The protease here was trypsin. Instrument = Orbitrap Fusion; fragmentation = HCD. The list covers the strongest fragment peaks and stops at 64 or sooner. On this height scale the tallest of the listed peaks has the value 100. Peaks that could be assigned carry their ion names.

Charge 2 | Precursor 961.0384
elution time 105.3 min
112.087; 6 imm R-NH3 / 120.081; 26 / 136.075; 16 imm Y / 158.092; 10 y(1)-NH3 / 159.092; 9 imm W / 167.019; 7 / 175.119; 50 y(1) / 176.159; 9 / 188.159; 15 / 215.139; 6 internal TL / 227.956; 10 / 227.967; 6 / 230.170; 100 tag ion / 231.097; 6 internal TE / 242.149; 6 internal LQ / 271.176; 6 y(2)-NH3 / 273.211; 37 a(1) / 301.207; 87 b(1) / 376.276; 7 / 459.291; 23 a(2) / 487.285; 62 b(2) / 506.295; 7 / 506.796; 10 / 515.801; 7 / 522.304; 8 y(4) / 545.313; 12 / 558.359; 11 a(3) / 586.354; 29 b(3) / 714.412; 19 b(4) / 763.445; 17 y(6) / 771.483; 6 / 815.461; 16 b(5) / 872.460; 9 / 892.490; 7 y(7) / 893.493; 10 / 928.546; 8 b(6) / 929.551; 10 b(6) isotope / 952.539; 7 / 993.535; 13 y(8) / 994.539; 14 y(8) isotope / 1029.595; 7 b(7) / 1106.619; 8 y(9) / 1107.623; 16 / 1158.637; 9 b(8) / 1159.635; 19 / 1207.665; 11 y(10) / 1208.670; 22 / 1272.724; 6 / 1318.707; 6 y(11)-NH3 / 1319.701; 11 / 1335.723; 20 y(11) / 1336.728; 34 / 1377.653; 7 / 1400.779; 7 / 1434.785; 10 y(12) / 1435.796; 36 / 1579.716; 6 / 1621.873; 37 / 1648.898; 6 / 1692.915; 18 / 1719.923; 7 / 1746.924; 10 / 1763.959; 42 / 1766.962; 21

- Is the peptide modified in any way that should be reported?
  Yes, this peptide has a TMT 6/10/11-plex tag on the N-terminus.

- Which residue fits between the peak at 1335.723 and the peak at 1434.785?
  The step is 99.062; valine (V) has residue mass 99.068 and matches it.

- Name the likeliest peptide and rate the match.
  [TMT6plex]-AWVQTLTELQAYIR (99%)

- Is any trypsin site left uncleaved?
  None.